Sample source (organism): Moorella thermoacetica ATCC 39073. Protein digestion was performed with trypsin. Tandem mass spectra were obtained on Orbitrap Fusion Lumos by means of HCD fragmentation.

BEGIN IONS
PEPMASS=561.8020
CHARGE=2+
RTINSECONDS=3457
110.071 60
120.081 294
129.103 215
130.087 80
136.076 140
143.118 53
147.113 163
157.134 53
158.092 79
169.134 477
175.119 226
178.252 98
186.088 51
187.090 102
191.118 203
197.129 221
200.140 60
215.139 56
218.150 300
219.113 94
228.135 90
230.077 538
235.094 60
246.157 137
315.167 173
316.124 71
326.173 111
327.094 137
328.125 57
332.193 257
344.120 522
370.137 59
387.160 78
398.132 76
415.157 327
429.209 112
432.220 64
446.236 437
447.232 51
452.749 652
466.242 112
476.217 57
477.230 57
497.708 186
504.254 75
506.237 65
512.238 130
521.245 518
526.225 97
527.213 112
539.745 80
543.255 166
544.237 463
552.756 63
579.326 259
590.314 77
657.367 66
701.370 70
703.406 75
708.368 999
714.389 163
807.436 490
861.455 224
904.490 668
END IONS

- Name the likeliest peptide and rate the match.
  - FAPVELQYR (0.99)

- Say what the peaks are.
  708.37  y5
904.49  y7
452.75  y7(2+)
807.44  y6
120.08  imm. F
579.33  y4
175.12  y1
191.12  a2
136.08  imm. Y
466.24  y3
326.17  internal PVE
219.11  b2
158.09  y1-17
657.37  b6

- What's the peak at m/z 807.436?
  At m/z 807.436: y6, corresponding to the last 6 residues (VELQYR), charge 1+.

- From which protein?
  DNA polymerase, beta-like region (Moth_0178, Q2RM25), residues 78 to 86; it is shared, with other genes numbering 2.

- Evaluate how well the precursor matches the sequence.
  The calculated m/z equals 561.8007; accordingly, the error equals +2.2 ppm.